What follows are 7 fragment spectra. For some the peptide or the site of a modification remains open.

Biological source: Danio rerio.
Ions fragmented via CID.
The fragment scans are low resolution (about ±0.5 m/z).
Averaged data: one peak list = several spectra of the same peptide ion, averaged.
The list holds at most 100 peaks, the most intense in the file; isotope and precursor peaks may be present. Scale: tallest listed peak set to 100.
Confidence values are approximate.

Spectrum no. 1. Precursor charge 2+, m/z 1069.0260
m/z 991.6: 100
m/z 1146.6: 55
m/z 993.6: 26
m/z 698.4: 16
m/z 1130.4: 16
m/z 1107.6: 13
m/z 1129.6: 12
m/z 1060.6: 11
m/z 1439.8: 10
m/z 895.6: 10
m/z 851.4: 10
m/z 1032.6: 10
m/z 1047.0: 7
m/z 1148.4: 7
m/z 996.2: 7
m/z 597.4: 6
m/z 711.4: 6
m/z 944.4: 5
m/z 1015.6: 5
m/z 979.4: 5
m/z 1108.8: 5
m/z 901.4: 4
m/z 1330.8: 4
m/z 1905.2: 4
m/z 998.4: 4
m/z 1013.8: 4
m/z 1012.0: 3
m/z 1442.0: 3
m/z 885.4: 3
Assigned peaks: y5 (597.4), y6 +T (698.4), y9 +PPV (991.6), y15^2 (851.4), b10 (1146.6), b13 +PPV (1439.8), y12-17 (1330.8), b8-17 (901.4), b10-17 (1129.6)
Top hit: AYNSPQEQLDPPVTSIYSK
Confidence in the match: 60%

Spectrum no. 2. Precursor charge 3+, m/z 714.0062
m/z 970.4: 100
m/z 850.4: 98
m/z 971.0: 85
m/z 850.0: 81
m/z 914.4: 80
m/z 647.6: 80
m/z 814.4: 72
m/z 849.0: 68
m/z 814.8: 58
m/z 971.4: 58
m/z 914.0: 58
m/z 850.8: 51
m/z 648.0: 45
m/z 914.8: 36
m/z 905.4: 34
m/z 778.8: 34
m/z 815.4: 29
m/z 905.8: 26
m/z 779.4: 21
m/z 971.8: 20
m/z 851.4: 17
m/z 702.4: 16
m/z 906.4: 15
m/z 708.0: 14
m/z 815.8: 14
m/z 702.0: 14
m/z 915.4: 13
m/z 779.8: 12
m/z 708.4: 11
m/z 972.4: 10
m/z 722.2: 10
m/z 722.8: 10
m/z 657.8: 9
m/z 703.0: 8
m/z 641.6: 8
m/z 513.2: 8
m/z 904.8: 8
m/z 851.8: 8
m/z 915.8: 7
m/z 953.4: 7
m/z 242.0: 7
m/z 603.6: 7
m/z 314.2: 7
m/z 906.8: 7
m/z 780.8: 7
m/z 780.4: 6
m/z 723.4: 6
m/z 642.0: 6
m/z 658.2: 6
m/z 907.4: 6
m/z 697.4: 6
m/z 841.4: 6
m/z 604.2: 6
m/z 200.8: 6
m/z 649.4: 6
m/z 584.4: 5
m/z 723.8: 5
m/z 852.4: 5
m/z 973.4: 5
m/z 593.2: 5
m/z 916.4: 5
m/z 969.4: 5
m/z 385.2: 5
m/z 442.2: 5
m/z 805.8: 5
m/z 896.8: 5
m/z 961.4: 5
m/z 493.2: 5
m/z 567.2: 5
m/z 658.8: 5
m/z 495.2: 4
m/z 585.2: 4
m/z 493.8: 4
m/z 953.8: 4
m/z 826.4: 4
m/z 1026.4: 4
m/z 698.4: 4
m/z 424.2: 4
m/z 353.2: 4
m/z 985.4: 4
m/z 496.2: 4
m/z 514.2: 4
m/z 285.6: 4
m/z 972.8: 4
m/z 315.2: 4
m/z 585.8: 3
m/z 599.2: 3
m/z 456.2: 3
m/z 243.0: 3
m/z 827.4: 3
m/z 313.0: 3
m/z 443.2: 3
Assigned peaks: y5 (599.2), y7 +LE (841.4), y9 +GS (985.4), y12^2 +EAE (657.8), y13^2 +E (722.2), y14^2 +L (778.8), y15^2 +A (814.4), y16^2 +A (850.0), y17^2 +Q (914.4), y18^2 +I (970.4), y18^3 (647.6), b3 +AEI (314.2), b4 +Q (442.2), b5 +A (513.2), b7 +AL (697.4), b8 +E (826.4), precursor-18^3 (708.0)
Top hit: AEIQAALEEAEGSLEHEEGK
Confidence in the match: 99%
Chemical formula: C89H142N24O37 | Stretches of unproven order: A1-E2, E9-E11, G12-S13, L14-E15, H16-K20

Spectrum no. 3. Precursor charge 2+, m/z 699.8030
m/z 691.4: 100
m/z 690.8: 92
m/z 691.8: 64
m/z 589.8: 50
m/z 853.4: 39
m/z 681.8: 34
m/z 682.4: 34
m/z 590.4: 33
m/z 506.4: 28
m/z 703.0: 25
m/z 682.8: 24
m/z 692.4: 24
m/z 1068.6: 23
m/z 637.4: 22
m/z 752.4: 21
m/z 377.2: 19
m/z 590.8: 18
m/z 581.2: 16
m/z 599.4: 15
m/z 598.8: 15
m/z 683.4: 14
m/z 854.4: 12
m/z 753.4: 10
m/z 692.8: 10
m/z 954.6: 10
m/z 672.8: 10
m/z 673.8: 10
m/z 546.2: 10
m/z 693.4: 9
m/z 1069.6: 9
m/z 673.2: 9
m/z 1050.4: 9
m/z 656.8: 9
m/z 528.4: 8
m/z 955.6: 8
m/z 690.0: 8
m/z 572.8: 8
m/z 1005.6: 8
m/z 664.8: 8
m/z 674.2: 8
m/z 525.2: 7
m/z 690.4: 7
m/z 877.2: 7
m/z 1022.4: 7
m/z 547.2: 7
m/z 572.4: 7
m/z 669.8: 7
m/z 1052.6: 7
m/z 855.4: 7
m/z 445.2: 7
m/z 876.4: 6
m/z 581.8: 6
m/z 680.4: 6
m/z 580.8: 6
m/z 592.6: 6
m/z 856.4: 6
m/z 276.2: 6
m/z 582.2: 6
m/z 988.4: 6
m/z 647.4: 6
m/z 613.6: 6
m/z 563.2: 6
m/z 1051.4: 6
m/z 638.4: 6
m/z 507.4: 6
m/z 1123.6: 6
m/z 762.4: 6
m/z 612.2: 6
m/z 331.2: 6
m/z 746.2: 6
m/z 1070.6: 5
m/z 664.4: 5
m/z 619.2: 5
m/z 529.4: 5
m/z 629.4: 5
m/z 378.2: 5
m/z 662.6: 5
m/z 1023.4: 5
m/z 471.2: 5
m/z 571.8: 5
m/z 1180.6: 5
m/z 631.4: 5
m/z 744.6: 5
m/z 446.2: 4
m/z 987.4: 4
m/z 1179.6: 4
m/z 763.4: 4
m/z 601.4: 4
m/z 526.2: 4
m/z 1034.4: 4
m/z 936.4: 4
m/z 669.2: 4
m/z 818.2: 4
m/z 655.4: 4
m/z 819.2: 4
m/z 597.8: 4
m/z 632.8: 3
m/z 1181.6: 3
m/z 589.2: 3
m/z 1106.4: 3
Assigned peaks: y2 +TR (276.2), y3 +T (377.2), y4 +E (506.4), y5 +M (637.4), y6 +D (752.4), y7 +T (853.4), y8 +T (954.6), y9 +N (1068.6), y10^2 +Q (598.8), b3 +AMQ (331.2), b4 +N (445.2), b5 +T (546.2), b6 +T (647.4), b7 +D (762.4), b9 +ME (1022.4), b10 +T (1123.6), y8-18 (936.4), y10-17 (1179.6), b5-18 (528.4), b6-18 (629.4), b8-17 (876.4), precursor-18^2 (690.8), y3 M+1 (378.2), y4 M+1 (507.4), y5 M+1 (638.4), y6 M+1 (753.4), y7 M+1 (854.4), b9 M+1 (1023.4), y9 M+1 (1069.6)
Top hit: AMQNTTDMETTR
Confidence in the match: 99%
Chemical formula: C53H91N17O23S2 | Stretches of unproven order: A1-M2, T11-R12

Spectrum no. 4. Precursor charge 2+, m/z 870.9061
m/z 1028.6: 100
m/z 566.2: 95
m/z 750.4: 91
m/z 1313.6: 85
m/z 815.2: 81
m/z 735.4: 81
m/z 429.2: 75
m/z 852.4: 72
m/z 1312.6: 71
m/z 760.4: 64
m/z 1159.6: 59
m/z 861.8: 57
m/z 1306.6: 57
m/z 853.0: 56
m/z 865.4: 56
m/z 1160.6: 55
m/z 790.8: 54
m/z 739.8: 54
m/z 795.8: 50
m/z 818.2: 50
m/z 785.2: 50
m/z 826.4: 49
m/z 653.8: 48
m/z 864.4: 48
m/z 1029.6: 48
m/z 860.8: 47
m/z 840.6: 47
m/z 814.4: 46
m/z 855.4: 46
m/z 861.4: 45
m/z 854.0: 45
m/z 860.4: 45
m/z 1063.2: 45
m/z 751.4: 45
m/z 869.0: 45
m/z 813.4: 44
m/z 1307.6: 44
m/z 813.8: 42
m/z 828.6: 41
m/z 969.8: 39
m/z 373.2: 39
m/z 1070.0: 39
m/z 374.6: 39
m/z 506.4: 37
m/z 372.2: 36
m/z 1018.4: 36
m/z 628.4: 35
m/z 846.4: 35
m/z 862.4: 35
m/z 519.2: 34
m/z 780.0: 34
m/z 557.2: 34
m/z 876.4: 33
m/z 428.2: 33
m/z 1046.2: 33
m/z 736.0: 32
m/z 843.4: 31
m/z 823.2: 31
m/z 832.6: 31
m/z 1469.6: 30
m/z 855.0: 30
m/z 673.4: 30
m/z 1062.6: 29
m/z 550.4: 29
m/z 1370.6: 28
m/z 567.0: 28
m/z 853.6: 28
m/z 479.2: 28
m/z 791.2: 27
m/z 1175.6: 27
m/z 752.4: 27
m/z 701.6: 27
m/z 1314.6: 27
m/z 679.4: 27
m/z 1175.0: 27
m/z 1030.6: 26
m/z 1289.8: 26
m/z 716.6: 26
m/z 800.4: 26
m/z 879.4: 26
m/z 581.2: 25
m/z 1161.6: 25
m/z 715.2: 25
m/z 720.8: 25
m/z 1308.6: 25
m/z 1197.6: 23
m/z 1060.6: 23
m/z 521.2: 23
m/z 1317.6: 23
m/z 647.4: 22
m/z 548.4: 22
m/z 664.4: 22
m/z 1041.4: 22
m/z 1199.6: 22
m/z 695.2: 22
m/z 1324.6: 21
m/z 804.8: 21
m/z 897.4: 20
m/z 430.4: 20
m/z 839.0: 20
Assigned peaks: y3 +PQK (372.2), y4 +G (429.2), y5 +H (566.2), y6 +I (679.4), y7 +A (750.4), y8 +D (865.4), y9 +Y (1028.6), y10 +M (1159.6), y11 +F (1306.6), y11^2 (653.8), y12 +Y (1469.6), y12^2 (735.4), y14^2 +GV (813.4), b7 (876.4), b10 +DAI (1175.6), b11 +H (1312.6), b6-18 (695.2), precursor-18^2 (861.8), y4 M+1 (430.4), y7 M+1 (751.4), y9 M+1 (1029.6), y11 M+1 (1307.6)
Top hit: DGVYFMYDAIHGPQK
Confidence in the match: 99%
Chemical formula: C80H113N19O23S | Stretches of unproven order: G2-V3, P13-K15

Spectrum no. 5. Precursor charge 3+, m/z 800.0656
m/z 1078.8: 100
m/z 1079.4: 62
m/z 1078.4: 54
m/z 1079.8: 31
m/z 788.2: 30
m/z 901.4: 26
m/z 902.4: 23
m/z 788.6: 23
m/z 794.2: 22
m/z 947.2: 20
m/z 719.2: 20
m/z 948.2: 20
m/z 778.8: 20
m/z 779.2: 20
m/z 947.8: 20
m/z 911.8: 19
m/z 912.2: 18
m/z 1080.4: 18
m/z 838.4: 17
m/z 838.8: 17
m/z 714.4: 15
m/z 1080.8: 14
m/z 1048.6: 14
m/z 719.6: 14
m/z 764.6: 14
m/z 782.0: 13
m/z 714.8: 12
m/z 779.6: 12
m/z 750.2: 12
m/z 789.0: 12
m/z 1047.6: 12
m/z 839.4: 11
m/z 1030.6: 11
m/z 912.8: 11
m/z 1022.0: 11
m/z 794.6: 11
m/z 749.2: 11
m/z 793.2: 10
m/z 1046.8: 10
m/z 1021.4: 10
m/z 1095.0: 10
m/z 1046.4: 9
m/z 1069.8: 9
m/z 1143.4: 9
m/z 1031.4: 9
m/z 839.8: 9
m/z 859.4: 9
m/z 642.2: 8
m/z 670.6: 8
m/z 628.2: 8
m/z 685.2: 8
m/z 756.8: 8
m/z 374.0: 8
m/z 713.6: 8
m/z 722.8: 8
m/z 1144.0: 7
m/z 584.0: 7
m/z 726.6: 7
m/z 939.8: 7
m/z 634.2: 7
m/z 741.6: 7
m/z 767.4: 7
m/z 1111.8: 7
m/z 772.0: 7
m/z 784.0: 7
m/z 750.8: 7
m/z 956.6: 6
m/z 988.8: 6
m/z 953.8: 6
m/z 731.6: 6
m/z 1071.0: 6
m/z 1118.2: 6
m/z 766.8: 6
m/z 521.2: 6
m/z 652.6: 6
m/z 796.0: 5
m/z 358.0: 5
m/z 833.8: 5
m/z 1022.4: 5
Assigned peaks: y4 (521.2), y5 +L (634.2), y8 +PAV (901.4), y9 +E (1030.6), y12^2 +FLH (714.4), y14^2 +FT (838.4), y15^2 +M[+15.9949] (912.2), y16^2 +A (947.8), y17^2 +M[+15.9949] (1021.4), y18^2 +D (1078.8), y18^3 (719.6), y19^2 +E (1143.4), b11^2 (685.2), b12^2 +E (749.2), precursor-18^3 (794.2), y9 M+1 (1031.4)
Top hit: IEDM[+15.9949]AM[+15.9949]FTFLHEPAVLFNLK
Confidence in the match: 99%
Chemical formula: C111H168N24O31S2 | Stretches of unproven order: F7-T8, F9-H11, P13-V15, F17-K20

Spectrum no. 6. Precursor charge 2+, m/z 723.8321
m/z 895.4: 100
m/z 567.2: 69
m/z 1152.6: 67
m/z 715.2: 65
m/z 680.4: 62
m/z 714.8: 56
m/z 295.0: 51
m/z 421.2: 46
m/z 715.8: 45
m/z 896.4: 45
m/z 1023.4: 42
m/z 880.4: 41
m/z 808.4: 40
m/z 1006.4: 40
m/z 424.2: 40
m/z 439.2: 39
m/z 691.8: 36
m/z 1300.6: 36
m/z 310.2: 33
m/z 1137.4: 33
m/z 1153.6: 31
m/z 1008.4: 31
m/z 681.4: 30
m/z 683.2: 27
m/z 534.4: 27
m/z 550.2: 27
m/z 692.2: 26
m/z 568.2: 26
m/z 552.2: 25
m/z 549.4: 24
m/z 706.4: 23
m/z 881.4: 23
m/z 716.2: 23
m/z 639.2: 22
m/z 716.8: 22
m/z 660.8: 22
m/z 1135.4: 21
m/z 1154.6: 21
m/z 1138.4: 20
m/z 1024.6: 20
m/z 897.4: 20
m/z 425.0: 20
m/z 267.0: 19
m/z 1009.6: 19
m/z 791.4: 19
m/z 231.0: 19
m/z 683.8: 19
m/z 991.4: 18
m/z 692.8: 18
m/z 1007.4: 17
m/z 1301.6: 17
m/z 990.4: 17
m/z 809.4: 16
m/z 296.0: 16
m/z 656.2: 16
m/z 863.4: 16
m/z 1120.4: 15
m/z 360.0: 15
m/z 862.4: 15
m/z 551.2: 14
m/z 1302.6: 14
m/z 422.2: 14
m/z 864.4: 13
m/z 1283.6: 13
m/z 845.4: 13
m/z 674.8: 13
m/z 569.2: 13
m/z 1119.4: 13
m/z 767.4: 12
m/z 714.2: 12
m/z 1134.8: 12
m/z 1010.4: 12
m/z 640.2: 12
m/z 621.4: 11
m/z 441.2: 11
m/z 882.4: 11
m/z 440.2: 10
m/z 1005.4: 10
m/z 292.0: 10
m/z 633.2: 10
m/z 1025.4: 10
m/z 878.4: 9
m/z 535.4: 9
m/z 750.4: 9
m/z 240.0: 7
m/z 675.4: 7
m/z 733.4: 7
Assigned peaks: y2 +YK (310.2), y3 +E (439.2), y4 +Q (567.2), y5 +I (680.4), y6 +Q (808.4), y7 +S (895.4), y8 +Q (1023.4), y9 +E (1152.6), b2 +M[+15.9949]F (295.0), b3 +E (424.2), b4 +Q (552.2), b5 +S (639.2), b6 +Q (767.4), b7 +I (880.4), b8 +Q (1008.4), b9 +E (1137.4), b10 +Y (1300.6), y4-17 (550.2), y6-17 (791.4), y7-17 (878.4), b7-18 (862.4), b7-17 (863.4), b8-18 (990.4), b8-17 (991.4), b9-18 (1119.4), b9-17 (1120.4), b10-17 (1283.6), a2 (267.0), precursor-18^2 (715.2), y3 M+1 (440.2), y4 M+1 (568.2), b5 M+1 (640.2), y5 M+1 (681.4), y6 M+1 (809.4), b7 M+1 (881.4), y7 M+1 (896.4), b8 M+1 (1009.6), y8 M+1 (1024.6), b9 M+1 (1138.4), y9 M+1 (1153.6), b10 M+1 (1301.6)
Top hit: M[+15.9949]FEQSQIQEYK
Confidence in the match: 99%
Chemical formula: C63H95N15O22S | Stretches of unproven order: M1-F2

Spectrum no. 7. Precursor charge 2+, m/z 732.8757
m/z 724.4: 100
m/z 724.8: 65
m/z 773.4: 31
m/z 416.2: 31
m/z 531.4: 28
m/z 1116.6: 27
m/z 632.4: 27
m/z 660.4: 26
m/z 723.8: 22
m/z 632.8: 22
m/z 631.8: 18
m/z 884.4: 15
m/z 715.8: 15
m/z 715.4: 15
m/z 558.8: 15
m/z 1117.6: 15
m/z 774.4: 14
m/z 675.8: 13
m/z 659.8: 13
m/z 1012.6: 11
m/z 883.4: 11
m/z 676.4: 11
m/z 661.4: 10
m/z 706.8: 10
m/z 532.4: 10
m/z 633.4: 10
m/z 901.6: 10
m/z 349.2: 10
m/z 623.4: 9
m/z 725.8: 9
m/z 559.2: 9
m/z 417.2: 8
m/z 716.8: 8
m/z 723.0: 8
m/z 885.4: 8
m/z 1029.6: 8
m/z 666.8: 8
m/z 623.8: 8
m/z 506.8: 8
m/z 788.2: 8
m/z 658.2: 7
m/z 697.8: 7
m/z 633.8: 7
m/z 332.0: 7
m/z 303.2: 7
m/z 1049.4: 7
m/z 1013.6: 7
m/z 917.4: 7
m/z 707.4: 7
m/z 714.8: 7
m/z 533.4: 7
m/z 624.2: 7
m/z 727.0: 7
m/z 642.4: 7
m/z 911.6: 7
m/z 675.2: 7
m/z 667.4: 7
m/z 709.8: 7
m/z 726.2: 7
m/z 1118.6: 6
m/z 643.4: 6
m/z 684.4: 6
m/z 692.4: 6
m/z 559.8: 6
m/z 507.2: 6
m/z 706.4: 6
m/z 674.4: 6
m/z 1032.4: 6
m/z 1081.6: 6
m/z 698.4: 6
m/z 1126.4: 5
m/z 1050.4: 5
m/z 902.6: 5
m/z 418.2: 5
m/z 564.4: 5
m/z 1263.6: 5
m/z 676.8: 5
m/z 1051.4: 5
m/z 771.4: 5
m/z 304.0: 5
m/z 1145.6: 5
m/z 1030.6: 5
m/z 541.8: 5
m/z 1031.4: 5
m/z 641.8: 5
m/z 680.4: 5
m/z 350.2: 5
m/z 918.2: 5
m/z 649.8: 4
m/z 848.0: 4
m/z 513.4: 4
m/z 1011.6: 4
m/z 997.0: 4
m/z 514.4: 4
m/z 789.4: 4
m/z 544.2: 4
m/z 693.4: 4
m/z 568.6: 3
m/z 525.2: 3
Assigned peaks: y2 +KR (303.2), y3 +L (416.2), y4 +D (531.4), y5 +E (660.4), y6 +L (773.4), y7 +Q (901.6), y8 +Q (1029.6), y9 +S (1116.6), y9^2 (558.8), y10 +F (1263.6), y10^2 (632.4), y11^2 +S (675.8), b3 +NSF (349.2), b6 +SQQ (692.4), b9 +LED (1049.4), y4-18 (513.4), y5-18 (642.4), y7-18 (883.4), y7-17 (884.4), y8-18 (1011.6), y8-17 (1012.6), b3-17 (332.0), b6-18 (674.4), b6-17 (675.2), b8-17 (917.4), b9-17 (1032.4), b10-17 (1145.6), precursor-18^2 (723.8), precursor-17^2 (724.8), y3 M+1 (417.2), y4 M+1 (532.4), y5 M+1 (661.4), b6 M+1 (693.4), y6 M+1 (774.4), y7-17 M+1 (885.4), y7 M+1 (902.6), y8-17 M+1 (1013.6), y8 M+1 (1030.6), b9 M+1 (1050.4), y9 M+1 (1117.6)
Top hit: NSFSQQLEDLKR
Confidence in the match: 99%
Chemical formula: C62H101N19O22 | Stretches of unproven order: K11-R12